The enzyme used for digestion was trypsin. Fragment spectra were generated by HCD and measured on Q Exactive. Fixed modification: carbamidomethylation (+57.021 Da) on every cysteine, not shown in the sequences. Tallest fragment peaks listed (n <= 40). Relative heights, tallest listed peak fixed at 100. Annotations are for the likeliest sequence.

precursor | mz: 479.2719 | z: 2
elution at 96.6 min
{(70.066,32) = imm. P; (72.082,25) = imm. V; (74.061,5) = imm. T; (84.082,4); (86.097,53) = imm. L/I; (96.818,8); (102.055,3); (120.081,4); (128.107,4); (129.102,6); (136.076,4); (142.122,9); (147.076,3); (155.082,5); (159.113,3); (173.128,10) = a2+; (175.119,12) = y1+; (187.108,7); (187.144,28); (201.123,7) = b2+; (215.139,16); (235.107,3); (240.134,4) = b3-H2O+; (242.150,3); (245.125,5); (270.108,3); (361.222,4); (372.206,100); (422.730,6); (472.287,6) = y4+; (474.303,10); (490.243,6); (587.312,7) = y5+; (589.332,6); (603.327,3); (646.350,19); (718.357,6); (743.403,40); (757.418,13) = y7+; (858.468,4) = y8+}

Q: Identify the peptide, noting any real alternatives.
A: VTGLDISPR
Match confidence: almost certain, 99%